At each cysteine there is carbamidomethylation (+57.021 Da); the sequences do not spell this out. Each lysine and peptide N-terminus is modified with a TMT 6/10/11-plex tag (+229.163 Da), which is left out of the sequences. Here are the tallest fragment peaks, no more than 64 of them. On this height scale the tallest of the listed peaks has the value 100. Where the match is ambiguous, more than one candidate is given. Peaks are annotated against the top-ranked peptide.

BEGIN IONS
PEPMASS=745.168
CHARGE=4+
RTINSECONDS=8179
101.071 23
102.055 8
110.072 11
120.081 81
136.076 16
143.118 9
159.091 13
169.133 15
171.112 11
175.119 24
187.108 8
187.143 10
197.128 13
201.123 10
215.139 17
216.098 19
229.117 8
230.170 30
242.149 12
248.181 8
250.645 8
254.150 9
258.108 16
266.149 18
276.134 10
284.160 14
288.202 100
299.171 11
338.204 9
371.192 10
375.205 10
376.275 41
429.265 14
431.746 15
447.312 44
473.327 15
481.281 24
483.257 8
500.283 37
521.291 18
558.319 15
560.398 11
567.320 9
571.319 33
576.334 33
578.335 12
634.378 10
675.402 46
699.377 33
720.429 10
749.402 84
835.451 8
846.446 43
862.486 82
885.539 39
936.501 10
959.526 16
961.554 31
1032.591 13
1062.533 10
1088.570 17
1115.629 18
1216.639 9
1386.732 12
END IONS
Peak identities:
m/z 120.081: imm. F
m/z 675.402: b4
m/z 447.312: y2
m/z 376.275: y1
m/z 885.539: b6
m/z 576.334: b3
m/z 230.170: cleaved tag
m/z 101.071: imm. Q
m/z 266.149: int. PVS-18
m/z 558.319: b3-18
m/z 429.265: b2
m/z 284.160: int. PVS
m/z 242.149: int. AVA
m/z 560.398: y3
m/z 936.501: y6
m/z 375.205: int. QFV
m/z 720.429: y4
m/z 102.055: imm. E
m/z 835.451: y5
Call: AQFVPLPVSVSVEFAVAATDCIAK (probable)
Elemental formula: C131[13C]8H223N29[15N]2O38S | Cleavages seen: 10 of 23 | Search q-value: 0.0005 | Organism: Bos taurus | Precursor neutral mass: 2976.643 Da

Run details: Sample source (organism): Bos taurus. BCA protein assay; 35 µg protein reduced (DTT), alkylated (IAA), acetone-precipitated, trypsin-digested; TMT sixplex labelling with pooled internal standard; DDA LC-MS/MS on Q Exactive. Experimental condition: material: serum. The proteins had been digested by trypsin. MS/MS acquired on Q Exactive.